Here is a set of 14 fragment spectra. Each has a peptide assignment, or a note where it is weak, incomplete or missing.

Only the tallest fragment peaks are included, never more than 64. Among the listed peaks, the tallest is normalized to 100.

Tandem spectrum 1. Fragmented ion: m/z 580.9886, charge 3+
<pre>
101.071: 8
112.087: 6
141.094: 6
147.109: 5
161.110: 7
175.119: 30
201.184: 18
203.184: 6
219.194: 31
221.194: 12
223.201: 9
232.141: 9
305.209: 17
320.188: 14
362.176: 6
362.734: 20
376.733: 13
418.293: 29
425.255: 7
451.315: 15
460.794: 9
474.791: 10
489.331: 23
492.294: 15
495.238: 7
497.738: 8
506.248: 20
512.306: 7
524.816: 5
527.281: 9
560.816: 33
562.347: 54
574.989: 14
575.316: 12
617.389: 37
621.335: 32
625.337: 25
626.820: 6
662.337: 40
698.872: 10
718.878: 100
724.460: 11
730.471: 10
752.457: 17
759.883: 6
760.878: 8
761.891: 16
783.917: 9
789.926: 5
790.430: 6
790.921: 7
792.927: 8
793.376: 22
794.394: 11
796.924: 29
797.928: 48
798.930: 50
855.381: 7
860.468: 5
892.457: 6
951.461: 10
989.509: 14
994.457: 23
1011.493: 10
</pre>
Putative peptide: unknown

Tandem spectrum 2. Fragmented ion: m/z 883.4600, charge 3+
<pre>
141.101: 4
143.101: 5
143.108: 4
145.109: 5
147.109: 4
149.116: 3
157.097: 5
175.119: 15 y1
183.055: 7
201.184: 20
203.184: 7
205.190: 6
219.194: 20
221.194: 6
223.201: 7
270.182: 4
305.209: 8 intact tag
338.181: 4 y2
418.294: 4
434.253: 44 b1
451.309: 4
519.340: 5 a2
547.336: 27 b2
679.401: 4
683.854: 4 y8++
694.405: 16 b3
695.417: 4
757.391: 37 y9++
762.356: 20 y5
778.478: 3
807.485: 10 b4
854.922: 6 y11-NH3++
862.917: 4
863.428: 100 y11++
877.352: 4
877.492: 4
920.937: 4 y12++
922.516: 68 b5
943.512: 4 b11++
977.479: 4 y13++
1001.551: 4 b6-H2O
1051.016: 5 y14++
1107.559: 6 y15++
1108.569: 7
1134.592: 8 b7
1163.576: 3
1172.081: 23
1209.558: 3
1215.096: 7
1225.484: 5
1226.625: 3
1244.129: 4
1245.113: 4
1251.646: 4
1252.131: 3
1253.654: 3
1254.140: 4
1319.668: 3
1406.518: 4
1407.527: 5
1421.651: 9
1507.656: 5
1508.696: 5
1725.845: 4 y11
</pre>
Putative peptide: (itraq8)-EIFLDPDFGK(itraq8)DNYFYR as its M+1 isotope - near certain
Formula: C111[13C]14H179N27[15N]2O34 | Calculated mass: 2646.3580 Da | Order taken from the database: P6-D7, G9-D11, N12-F14

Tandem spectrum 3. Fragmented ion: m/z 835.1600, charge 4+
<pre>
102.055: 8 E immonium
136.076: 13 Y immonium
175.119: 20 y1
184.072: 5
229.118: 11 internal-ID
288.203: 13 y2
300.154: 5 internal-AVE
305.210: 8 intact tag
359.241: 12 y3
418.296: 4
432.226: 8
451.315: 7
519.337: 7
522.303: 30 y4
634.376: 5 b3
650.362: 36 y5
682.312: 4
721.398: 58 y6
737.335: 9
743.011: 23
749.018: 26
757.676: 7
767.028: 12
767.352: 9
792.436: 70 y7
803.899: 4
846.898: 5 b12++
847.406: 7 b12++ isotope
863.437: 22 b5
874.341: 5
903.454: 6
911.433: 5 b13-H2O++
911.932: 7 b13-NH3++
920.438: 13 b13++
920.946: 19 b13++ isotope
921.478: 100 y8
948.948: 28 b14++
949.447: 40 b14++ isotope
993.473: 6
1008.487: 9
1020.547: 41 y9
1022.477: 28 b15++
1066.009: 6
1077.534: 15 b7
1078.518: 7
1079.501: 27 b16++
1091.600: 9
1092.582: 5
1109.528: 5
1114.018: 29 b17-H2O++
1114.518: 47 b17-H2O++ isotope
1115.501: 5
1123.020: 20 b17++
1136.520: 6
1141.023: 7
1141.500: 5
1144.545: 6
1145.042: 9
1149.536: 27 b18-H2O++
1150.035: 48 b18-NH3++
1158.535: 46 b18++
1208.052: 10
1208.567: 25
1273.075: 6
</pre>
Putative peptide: (itraq8)-TIDNDVDYIDHSFGFNSAVEAAQYAIR as its M+2 isotope - near certain
Formula: C141[13C]7H219N38[15N]O49 | Calculated mass: 3334.6049 Da | Order taken from the database: T1-D3, N4-D5, V6-D7, Y8-S12

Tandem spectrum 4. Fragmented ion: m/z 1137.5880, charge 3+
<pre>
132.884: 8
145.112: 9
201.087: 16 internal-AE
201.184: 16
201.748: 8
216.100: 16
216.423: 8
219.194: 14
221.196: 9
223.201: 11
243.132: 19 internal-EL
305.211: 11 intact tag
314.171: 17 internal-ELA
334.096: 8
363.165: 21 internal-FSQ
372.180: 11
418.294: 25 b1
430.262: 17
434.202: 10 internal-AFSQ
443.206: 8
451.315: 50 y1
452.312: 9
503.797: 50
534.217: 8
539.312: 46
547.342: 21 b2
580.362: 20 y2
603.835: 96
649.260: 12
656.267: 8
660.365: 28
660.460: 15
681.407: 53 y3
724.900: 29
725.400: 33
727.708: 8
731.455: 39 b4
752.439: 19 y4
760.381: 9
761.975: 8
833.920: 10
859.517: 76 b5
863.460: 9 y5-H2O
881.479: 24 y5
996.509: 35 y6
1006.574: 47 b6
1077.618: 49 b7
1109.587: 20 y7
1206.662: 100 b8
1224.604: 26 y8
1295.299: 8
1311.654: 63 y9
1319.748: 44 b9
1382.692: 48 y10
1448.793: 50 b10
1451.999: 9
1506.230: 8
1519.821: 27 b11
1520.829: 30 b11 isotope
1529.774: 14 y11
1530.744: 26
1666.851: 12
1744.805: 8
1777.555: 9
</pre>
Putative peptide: (itraq8)-LELAQFAELEAFSQFASDLDEATQ(deam)K(itraq8) - near certain
Formula: C139[13C]14H236N34[15N]2O51 | Calculated mass: 3409.7391 Da | Order taken from the database: L3-A4, F12-Q14

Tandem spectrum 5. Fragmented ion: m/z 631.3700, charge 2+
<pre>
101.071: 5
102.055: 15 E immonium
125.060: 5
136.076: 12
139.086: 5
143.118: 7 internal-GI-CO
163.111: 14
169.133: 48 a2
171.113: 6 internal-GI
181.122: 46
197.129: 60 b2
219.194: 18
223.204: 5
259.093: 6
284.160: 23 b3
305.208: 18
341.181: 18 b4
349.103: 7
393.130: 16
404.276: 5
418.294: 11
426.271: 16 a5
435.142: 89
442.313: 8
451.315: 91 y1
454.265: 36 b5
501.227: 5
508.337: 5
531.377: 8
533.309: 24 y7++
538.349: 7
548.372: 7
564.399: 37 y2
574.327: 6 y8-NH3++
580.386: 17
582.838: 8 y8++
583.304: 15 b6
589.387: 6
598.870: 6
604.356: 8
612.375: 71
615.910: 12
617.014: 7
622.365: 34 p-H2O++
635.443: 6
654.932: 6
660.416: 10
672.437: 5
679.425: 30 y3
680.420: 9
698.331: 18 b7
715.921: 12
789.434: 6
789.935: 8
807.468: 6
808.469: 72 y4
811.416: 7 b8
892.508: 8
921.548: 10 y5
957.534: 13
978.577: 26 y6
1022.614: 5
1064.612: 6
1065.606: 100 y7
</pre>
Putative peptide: PVSGIEDLK(itraq8) - near certain
Formula: C49[13C]7H96N13[15N]O18 | Calculated mass: 1260.7232 Da | Order taken from the database: none

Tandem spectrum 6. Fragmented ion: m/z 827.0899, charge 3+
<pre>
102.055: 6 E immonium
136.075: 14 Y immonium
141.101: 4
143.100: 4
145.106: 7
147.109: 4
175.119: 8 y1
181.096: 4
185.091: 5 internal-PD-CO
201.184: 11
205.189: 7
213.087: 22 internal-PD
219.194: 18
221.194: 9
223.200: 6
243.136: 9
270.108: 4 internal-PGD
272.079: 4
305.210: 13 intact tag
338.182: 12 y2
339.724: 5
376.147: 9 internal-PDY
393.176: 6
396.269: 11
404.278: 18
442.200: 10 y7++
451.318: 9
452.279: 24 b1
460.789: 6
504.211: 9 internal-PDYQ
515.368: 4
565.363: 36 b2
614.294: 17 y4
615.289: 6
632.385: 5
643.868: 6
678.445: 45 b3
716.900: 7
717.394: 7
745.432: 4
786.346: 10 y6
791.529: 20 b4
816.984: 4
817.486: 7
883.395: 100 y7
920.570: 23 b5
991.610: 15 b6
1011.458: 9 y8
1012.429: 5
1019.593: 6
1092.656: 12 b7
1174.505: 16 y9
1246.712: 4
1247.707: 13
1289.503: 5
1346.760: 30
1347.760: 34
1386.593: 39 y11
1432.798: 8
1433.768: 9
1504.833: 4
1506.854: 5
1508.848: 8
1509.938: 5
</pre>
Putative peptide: (itraq8)-FIILEATPDYQPGDFEYR as its M+1 isotope - near certain
Formula: C109[13C]7H168N25[15N]O34 | Calculated mass: 2477.2421 Da | Order taken from the database: P8-D9, G13-D14, F15-E16

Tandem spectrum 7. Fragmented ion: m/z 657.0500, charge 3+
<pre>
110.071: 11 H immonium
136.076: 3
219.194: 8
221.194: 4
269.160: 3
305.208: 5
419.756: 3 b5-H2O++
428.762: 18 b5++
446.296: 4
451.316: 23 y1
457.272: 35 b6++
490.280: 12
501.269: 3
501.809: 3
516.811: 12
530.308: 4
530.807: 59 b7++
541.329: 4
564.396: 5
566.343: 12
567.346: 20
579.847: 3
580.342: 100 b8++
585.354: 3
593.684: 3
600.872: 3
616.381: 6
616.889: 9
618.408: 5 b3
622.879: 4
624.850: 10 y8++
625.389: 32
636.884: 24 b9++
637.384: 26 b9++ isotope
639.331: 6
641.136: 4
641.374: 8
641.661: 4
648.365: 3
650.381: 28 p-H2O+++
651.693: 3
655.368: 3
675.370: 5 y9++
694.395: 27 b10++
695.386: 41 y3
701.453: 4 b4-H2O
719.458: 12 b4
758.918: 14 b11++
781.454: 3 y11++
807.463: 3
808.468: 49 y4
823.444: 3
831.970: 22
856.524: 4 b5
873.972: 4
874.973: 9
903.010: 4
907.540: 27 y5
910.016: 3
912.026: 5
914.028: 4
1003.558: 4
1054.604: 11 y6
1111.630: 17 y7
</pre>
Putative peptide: (itraq8)-TVLTHGFVLDEK(itraq8) as its M+2 isotope - near certain
Formula: C76[13C]14H147N21[15N]2O25 | Calculated mass: 1966.1349 Da | Order taken from the database: V2-L3

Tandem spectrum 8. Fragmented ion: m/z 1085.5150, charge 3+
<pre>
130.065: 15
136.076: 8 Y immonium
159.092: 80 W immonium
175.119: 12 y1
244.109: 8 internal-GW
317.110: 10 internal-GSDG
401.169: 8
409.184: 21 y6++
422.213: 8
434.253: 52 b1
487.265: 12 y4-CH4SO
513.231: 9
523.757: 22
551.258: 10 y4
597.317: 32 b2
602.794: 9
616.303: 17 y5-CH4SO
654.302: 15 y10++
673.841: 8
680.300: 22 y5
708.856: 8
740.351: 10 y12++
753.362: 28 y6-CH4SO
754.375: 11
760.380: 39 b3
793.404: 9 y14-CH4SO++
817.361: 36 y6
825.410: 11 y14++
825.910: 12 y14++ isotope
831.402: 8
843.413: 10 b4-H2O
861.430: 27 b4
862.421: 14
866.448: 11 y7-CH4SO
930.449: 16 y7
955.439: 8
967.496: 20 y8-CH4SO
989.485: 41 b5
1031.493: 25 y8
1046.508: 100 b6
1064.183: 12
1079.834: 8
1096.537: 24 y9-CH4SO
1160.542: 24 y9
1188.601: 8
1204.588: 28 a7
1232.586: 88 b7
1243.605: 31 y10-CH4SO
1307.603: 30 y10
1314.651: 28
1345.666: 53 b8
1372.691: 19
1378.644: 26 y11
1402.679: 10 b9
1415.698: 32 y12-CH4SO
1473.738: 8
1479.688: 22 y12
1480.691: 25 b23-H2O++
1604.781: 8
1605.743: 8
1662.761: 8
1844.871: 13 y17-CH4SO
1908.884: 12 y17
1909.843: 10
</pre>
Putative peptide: (itraq8)-EYYTQGWIGSDGLTAFETLHEM(ox)QTR as its M+1 isotope - near certain
Formula: C137[13C]7H213N36[15N]O47S | Calculated mass: 3252.5340 Da | Order taken from the database: S10-D11, G12-L13, M22-T24

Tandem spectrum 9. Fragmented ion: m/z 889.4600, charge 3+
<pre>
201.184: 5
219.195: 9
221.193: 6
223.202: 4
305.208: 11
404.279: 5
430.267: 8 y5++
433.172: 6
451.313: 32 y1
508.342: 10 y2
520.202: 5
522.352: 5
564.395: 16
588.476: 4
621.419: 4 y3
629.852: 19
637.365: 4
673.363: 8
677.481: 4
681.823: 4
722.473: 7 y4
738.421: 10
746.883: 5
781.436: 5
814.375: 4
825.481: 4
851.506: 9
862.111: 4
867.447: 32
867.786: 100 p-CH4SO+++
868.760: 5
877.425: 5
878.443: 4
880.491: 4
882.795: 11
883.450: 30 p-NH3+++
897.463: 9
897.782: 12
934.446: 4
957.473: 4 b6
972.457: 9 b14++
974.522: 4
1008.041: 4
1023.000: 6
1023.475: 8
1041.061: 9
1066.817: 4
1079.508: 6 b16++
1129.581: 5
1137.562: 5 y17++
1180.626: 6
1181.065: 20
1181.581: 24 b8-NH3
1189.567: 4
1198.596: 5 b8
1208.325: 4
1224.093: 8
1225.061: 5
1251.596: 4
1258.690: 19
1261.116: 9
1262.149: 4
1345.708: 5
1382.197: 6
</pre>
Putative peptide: (itraq8)-SFAEAM(ox)QIGC(cam)EVYHTLGK(itraq8) as its M+1 isotope - likely

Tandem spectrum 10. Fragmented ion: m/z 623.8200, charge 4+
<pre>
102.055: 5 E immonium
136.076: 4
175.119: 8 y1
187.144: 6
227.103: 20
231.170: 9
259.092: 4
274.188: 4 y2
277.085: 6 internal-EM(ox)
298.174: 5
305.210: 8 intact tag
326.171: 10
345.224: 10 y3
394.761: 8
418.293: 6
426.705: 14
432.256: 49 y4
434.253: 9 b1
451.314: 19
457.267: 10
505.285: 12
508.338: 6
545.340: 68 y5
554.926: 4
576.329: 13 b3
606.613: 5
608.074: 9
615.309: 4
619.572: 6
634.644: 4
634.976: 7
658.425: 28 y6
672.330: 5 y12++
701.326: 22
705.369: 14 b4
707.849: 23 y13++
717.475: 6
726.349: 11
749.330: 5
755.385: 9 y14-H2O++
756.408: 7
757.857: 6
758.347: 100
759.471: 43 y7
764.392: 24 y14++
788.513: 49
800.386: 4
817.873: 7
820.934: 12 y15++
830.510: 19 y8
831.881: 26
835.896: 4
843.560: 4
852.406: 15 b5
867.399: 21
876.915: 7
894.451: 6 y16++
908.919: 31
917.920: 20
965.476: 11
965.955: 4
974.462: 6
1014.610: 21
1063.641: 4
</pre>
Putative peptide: (itraq8)-EAAEM(ox)ILADDNFATIISAVR plus a sodium ion in place of a proton (+21.982 Da), site not determined - very likely

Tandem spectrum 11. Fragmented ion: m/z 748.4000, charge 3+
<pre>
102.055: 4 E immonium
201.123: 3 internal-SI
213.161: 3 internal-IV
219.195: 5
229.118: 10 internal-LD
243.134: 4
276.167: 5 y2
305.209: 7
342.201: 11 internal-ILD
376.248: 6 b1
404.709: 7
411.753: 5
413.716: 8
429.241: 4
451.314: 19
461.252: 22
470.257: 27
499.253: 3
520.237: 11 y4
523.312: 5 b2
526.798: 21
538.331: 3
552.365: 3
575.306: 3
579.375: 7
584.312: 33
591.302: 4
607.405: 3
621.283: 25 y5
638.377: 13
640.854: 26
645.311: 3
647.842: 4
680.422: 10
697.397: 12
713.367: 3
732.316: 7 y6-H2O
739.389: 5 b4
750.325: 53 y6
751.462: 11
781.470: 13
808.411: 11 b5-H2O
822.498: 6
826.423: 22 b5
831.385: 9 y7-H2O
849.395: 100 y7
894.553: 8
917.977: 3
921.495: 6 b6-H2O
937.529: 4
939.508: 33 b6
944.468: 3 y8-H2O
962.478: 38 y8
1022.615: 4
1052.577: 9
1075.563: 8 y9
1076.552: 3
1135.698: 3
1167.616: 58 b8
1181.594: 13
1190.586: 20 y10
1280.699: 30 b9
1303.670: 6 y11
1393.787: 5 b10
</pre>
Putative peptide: (itraq8)-AFTDSILDLIVETDETR as its M+1 isotope - near certain
Formula: C91[13C]7H160N23[15N]O35 | Calculated mass: 2241.1683 Da | Order taken from the database: T3-D4, D14-E15, T16-R17

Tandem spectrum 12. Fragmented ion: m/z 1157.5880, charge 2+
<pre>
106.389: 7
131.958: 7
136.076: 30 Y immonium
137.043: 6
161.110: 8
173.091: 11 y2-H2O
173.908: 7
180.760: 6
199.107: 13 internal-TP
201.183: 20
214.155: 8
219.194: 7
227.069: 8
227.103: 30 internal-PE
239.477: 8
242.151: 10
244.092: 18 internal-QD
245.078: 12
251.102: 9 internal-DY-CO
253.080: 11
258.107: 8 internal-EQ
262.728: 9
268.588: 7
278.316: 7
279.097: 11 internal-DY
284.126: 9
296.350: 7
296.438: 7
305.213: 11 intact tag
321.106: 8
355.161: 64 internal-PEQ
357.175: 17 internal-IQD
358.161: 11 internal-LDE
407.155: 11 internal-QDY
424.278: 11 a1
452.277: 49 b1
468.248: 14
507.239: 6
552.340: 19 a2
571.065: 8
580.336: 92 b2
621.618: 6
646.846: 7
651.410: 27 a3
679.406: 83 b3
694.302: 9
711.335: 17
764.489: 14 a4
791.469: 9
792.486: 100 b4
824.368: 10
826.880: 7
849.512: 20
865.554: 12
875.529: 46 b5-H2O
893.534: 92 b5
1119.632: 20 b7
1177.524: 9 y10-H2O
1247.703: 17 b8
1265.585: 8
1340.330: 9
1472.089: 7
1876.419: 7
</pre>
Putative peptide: (itraq8)-FQVLTPEQIQDYLDEAT - very likely
Formula: C97[13C]7H160N23[15N]O35 | Calculated mass: 2313.1683 Da | Order taken from the database: P6-E7, I9-T17

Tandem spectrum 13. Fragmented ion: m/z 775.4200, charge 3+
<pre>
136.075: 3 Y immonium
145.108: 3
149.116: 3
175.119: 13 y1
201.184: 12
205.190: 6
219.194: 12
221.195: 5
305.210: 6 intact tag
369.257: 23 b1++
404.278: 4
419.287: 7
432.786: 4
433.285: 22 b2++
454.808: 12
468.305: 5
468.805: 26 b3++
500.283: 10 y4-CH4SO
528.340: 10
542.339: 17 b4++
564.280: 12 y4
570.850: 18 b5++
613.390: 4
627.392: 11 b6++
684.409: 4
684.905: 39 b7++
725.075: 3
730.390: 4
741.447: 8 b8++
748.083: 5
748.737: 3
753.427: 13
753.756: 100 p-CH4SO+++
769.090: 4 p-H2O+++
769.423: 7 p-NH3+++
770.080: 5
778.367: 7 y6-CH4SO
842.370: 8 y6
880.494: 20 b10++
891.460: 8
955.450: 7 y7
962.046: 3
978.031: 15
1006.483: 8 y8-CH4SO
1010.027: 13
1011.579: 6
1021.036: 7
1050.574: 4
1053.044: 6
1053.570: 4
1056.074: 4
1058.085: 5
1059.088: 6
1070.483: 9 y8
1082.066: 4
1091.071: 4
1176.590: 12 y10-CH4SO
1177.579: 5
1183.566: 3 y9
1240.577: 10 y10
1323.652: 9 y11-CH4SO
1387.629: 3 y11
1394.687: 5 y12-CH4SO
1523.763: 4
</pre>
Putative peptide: (itraq8)-K(itraq8)QAFGIDIYDLM(ox)ER as its M+1 isotope - near certain
Formula: C90[13C]14H167N25[15N]2O30S | Calculated mass: 2322.2503 Da | Order taken from the database: Y9-D10, L11-E13

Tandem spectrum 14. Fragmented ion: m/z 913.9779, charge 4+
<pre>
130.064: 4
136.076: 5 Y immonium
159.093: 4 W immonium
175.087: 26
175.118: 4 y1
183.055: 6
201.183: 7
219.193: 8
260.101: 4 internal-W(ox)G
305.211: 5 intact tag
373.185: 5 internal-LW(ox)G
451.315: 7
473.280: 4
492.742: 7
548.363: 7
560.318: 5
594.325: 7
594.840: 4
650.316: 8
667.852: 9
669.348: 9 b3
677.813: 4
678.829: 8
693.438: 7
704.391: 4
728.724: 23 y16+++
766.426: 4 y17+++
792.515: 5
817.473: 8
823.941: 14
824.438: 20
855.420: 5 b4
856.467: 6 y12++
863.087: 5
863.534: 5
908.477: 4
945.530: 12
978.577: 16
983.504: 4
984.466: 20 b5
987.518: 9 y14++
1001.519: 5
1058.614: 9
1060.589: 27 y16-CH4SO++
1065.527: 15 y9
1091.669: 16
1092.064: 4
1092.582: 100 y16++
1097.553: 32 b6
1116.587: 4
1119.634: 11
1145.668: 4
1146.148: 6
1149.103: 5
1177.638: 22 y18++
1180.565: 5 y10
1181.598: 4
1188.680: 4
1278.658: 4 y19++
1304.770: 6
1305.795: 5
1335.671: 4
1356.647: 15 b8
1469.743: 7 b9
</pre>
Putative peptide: (itraq8)-NSYWELW(ox)GLPLFDVK(itraq8)DPASVM(ox)FELR - very likely
Formula: C157[13C]14H254N38[15N]2O46S | Calculated mass: 3651.8897 Da | Order taken from the database: N1-Y3, P10-L11, F12-D13, V14-K15, P17-L24

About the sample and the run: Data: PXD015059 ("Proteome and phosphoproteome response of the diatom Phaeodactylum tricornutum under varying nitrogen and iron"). Species: Phaeodactylum tricornutum. Trypsin digestion, iTRAQ 8-plex labelling, fractionation, IMAC phosphopeptide enrichment for phospho runs, LC-MS/MS on LTQ Orbitrap Velos or Velos Pro. Proteins were digested with trypsin. Acquired on LTQ Orbitrap Velos.